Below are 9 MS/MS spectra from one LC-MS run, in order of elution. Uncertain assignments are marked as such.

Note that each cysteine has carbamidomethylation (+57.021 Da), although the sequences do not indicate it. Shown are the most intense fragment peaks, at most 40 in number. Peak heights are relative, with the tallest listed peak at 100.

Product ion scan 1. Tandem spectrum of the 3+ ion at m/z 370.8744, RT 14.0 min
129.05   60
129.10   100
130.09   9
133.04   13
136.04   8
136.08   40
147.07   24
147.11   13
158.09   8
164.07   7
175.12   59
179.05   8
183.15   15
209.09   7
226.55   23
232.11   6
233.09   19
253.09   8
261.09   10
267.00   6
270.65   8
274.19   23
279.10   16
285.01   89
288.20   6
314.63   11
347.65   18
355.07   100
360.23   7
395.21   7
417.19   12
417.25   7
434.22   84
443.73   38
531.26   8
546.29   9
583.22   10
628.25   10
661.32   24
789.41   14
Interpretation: MKTYQVGKR
Certainty: 90%
Could also be: none
Peak identities:
129.05   60 [none]
129.10   100 [none]
130.09   9 [none]
133.04   13 [none]
136.04   8 [none]
136.08   40 [immonium Y]
147.07   24 [none]
147.11   13 [none]
158.09   8 [y1-NH3]
164.07   7 [none]
175.12   59 [y1]
179.05   8 [none]
183.15   15 [none]
209.09   7 [none]
226.55   23 [none]
232.11   6 [none]
233.09   19 [none]
253.09   8 [none]
261.09   10 [none]
267.00   6 [none]
270.65   8 [none]
274.19   23 [none]
279.10   16 [none]
285.01   89 [none]
288.20   6 [none]
314.63   11 [none]
347.65   18 [none]
355.07   100 [none]
360.23   7 [y3]
395.21   7 [none]
417.19   12 [none]
417.25   7 [none]
434.22   84 [none]
443.73   38 [none]
531.26   8 [none]
546.29   9 [none]
583.22   10 [none]
628.25   10 [none]
661.32   24 [none]
789.41   14 [none]

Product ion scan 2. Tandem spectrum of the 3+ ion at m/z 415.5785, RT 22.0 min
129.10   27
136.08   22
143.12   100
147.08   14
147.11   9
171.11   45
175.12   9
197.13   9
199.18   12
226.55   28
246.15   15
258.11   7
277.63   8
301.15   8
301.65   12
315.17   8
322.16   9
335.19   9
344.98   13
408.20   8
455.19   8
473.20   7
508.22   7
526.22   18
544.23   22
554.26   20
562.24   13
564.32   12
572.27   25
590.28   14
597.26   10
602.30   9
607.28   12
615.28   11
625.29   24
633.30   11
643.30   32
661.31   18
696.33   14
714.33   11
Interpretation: VNKIVEQVSTK
Certainty: 60%
Could also be: other (prob. 40%)
Peak identities:
129.10   27 [y1-H2O]
136.08   22 [none]
143.12   100 [none]
147.08   14 [none]
147.11   9 [y1]
171.11   45 [none]
175.12   9 [none]
197.13   9 [none]
199.18   12 [none]
226.55   28 [none]
246.15   15 [none]
258.11   7 [none]
277.63   8 [none]
301.15   8 [none]
301.65   12 [none]
315.17   8 [none]
322.16   9 [none]
335.19   9 [y3]
344.98   13 [none]
408.20   8 [none]
455.19   8 [none]
473.20   7 [none]
508.22   7 [none]
526.22   18 [none]
544.23   22 [none]
554.26   20 [none]
562.24   13 [none]
564.32   12 [y10-H2O++]
572.27   25 [none]
590.28   14 [none]
597.26   10 [none]
602.30   9 [none]
607.28   12 [none]
615.28   11 [none]
625.29   24 [none]
633.30   11 [none]
643.30   32 [none]
661.31   18 [none]
696.33   14 [none]
714.33   11 [none]

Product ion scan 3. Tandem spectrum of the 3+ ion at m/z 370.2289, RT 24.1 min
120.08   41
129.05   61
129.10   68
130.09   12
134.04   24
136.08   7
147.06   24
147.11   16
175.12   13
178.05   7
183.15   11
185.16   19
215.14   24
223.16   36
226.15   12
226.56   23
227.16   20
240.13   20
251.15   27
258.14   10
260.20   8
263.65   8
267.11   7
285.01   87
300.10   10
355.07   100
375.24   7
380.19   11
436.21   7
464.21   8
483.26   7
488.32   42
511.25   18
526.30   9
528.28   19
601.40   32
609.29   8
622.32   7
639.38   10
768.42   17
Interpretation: KVIEIHELK
Certainty: 90%
Could also be: none
Peak identities:
120.08   41 [none]
129.05   61 [none]
129.10   68 [y1-H2O]
130.09   12 [y1-NH3]
134.04   24 [none]
136.08   7 [none]
147.06   24 [none]
147.11   16 [y1]
175.12   13 [none]
178.05   7 [none]
183.15   11 [none]
185.16   19 [none]
215.14   24 [none]
223.16   36 [none]
226.15   12 [none]
226.56   23 [none]
227.16   20 [none]
240.13   20 [none]
251.15   27 [none]
258.14   10 [none]
260.20   8 [y2]
263.65   8 [y4++]
267.11   7 [none]
285.01   87 [none]
300.10   10 [none]
355.07   100 [none]
375.24   7 [none]
380.19   11 [none]
436.21   7 [none]
464.21   8 [none]
483.26   7 [none]
488.32   42 [none]
511.25   18 [none]
526.30   9 [y4]
528.28   19 [none]
601.40   32 [none]
609.29   8 [none]
622.32   7 [none]
639.38   10 [y5]
768.42   17 [y6]

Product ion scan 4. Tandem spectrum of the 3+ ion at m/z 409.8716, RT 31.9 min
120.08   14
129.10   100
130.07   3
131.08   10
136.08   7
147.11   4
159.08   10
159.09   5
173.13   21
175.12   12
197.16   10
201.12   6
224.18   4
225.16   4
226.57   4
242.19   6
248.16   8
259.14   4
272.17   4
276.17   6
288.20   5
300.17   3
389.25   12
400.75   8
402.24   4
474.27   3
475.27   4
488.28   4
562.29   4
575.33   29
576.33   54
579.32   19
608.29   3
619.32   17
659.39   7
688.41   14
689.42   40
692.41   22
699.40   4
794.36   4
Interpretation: TGFKWSTGDTK
Certainty: 90%
Could also be: none
Peak identities:
120.08   14 [immonium F]
129.10   100 [y1-H2O]
130.07   3 [none]
131.08   10 [a2]
136.08   7 [none]
147.11   4 [y1]
159.08   10 [b2]
159.09   5 [immonium W]
173.13   21 [none]
175.12   12 [none]
197.16   10 [none]
201.12   6 [none]
224.18   4 [none]
225.16   4 [none]
226.57   4 [none]
242.19   6 [none]
248.16   8 [y2]
259.14   4 [none]
272.17   4 [none]
276.17   6 [none]
288.20   5 [none]
300.17   3 [none]
389.25   12 [none]
400.75   8 [none]
402.24   4 [none]
474.27   3 [none]
475.27   4 [none]
488.28   4 [none]
562.29   4 [none]
575.33   29 [none]
576.33   54 [none]
579.32   19 [none]
608.29   3 [y6]
619.32   17 [none]
659.39   7 [none]
688.41   14 [none]
689.42   40 [none]
692.41   22 [none]
699.40   4 [none]
794.36   4 [y7]

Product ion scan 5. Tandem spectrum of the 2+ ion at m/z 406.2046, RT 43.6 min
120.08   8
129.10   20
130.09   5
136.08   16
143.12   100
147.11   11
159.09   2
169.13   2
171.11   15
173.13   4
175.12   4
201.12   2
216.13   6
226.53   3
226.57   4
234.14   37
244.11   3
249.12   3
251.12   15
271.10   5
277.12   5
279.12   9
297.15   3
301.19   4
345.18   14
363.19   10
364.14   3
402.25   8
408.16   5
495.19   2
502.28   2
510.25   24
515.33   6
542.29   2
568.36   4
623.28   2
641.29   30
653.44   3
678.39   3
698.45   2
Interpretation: GLMFESK
Certainty: 98%
Could also be: none
Peak identities:
120.08   8 [immonium F]
129.10   20 [y1-H2O]
130.09   5 [y1-NH3]
136.08   16 [none]
143.12   100 [a2]
147.11   11 [y1]
159.09   2 [none]
169.13   2 [none]
171.11   15 [b2]
173.13   4 [none]
175.12   4 [none]
201.12   2 [none]
216.13   6 [y2-H2O]
226.53   3 [none]
226.57   4 [none]
234.14   37 [y2]
244.11   3 [none]
249.12   3 [internal FE-CO]
251.12   15 [internal MF-CO]
271.10   5 [none]
277.12   5 [internal FE]
279.12   9 [internal MF]
297.15   3 [none]
301.19   4 [none]
345.18   14 [y3-H2O]
363.19   10 [y3]
364.14   3 [none]
402.25   8 [none]
408.16   5 [internal MFE]
495.19   2 [internal MFES]
502.28   2 [none]
510.25   24 [y4]
515.33   6 [none]
542.29   2 [none]
568.36   4 [none]
623.28   2 [y5-H2O]
641.29   30 [y5]
653.44   3 [none]
678.39   3 [none]
698.45   2 [none]

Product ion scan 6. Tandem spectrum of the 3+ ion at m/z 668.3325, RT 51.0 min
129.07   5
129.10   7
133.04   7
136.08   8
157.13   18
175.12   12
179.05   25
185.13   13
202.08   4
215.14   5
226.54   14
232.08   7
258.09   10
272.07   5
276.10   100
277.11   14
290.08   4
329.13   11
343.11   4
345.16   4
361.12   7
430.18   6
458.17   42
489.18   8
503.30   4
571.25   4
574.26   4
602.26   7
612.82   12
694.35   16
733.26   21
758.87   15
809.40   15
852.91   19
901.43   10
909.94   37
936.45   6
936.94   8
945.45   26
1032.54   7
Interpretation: IANSTEYGLTGSLYSRDR
Certainty: 90%
Could also be: none
Peak identities:
129.07   5 [none]
129.10   7 [none]
133.04   7 [none]
136.08   8 [immonium Y]
157.13   18 [a2]
175.12   12 [y1]
179.05   25 [none]
185.13   13 [b2]
202.08   4 [none]
215.14   5 [none]
226.54   14 [none]
232.08   7 [none]
258.09   10 [none]
272.07   5 [none]
276.10   100 [none]
277.11   14 [none]
290.08   4 [none]
329.13   11 [none]
343.11   4 [none]
345.16   4 [none]
361.12   7 [none]
430.18   6 [none]
458.17   42 [none]
489.18   8 [none]
503.30   4 [none]
571.25   4 [none]
574.26   4 [none]
602.26   7 [none]
612.82   12 [y11++]
694.35   16 [y12++]
733.26   21 [none]
758.87   15 [y13++]
809.40   15 [y14++]
852.91   19 [y15++]
901.43   10 [y16-NH3++]
909.94   37 [y16++]
936.45   6 [y8-NH3]
936.94   8 [y17-NH3++]
945.45   26 [y17++]
1032.54   7 [none]

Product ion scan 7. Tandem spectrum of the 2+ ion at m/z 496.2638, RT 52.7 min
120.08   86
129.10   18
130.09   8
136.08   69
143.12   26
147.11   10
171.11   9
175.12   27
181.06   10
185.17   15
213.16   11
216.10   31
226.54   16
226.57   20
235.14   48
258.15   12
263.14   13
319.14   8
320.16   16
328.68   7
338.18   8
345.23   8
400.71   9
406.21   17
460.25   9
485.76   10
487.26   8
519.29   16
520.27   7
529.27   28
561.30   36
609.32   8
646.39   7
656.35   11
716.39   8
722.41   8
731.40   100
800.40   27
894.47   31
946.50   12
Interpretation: QFEELGIR
Certainty: 60%
Could also be: other (prob. 40%)
Peak identities:
120.08   86 [immonium F]
129.10   18 [none]
130.09   8 [none]
136.08   69 [none]
143.12   26 [none]
147.11   10 [none]
171.11   9 [none]
175.12   27 [y1]
181.06   10 [none]
185.17   15 [none]
213.16   11 [none]
216.10   31 [none]
226.54   16 [none]
226.57   20 [none]
235.14   48 [none]
258.15   12 [none]
263.14   13 [none]
319.14   8 [none]
320.16   16 [none]
328.68   7 [none]
338.18   8 [none]
345.23   8 [y3]
400.71   9 [none]
406.21   17 [none]
460.25   9 [none]
485.76   10 [none]
487.26   8 [precursor-H2O++]
519.29   16 [none]
520.27   7 [none]
529.27   28 [none]
561.30   36 [none]
609.32   8 [none]
646.39   7 [none]
656.35   11 [none]
716.39   8 [y6]
722.41   8 [none]
731.40   100 [none]
800.40   27 [none]
894.47   31 [none]
946.50   12 [none]

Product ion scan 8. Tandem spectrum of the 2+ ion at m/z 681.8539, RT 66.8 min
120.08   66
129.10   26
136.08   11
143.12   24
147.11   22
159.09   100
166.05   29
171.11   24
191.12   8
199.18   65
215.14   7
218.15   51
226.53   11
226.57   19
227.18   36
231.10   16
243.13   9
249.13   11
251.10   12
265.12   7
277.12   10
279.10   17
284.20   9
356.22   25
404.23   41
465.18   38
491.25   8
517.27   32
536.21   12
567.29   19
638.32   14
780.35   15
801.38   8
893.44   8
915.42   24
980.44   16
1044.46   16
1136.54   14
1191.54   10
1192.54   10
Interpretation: LLGVNSFDPSTGR
Certainty: 90%
Could also be: none
Peak identities:
120.08   66 [immonium F]
129.10   26 [none]
136.08   11 [none]
143.12   24 [none]
147.11   22 [none]
159.09   100 [none]
166.05   29 [none]
171.11   24 [none]
191.12   8 [none]
199.18   65 [a2]
215.14   7 [none]
218.15   51 [none]
226.53   11 [none]
226.57   19 [none]
227.18   36 [b2]
231.10   16 [none]
243.13   9 [none]
249.13   11 [none]
251.10   12 [none]
265.12   7 [none]
277.12   10 [none]
279.10   17 [none]
284.20   9 [b3]
356.22   25 [none]
404.23   41 [none]
465.18   38 [none]
491.25   8 [none]
517.27   32 [y5]
536.21   12 [none]
567.29   19 [none]
638.32   14 [none]
780.35   15 [none]
801.38   8 [none]
893.44   8 [none]
915.42   24 [none]
980.44   16 [y9]
1044.46   16 [none]
1136.54   14 [y11]
1191.54   10 [none]
1192.54   10 [none]
Probable second peptide in the scan: VAFENYFNTEK, charge 2, m/z 681.32; its peaks: y1 = 147.11; b2 = 171.11; y5 = 638.32; y6 = 801.38; y7 = 915.42; y8 = 1044.46; y9 = 1191.54

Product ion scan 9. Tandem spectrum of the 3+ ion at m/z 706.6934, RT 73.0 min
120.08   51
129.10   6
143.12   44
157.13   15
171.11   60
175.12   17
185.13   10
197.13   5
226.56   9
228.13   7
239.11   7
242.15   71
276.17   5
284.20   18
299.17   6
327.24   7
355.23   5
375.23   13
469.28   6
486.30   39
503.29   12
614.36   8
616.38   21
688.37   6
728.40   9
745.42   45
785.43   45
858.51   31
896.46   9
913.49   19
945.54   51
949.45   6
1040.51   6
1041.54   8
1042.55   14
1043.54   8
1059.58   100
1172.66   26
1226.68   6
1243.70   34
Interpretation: LGILSGM(+15.99)PDGTFQGNQPLTR
Certainty: 99%
Could also be: none
Peak identities:
120.08   51 [immonium F]
129.10   6 [none]
143.12   44 [a2]
157.13   15 [none]
171.11   60 [b2]
175.12   17 [y1]
185.13   10 [none]
197.13   5 [none]
226.56   9 [none]
228.13   7 [none]
239.11   7 [none]
242.15   71 [none]
276.17   5 [y2]
284.20   18 [b3]
299.17   6 [y5-NH3++]
327.24   7 [none]
355.23   5 [none]
375.23   13 [none]
469.28   6 [y4-NH3]
486.30   39 [y4]
503.29   12 [none]
614.36   8 [y5]
616.38   21 [none]
688.37   6 [b7]
728.40   9 [y6]
745.42   45 [none]
785.43   45 [b8]
858.51   31 [none]
896.46   9 [y8-NH3]
913.49   19 [y8]
945.54   51 [none]
949.45   6 [none]
1040.51   6 [b11-H2O]
1041.54   8 [none]
1042.55   14 [y9-H2O]
1043.54   8 [y9-NH3]
1059.58   100 [none]
1172.66   26 [none]
1226.68   6 [none]
1243.70   34 [none]
Probable second peptide in the scan: AVALNSLELQSLR, charge 2, m/z 707.41; its peaks: b3 = 242.15; b4 = 355.23; y3 = 375.23; y4 = 503.29; y5 = 616.38; y6 = 745.42; y7 = 858.51; y8 = 945.54; y9 = 1059.58; y10 = 1172.66; y11 = 1243.70

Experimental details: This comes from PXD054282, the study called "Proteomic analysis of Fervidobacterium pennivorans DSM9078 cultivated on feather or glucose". Organism: Fervidobacterium pennivorans DSM 9078. Experimental condition: strain: DSM 9078; genome: CP003260. Proteolysis: trypsin. Acquisition instrument: Orbitrap Exploris 480.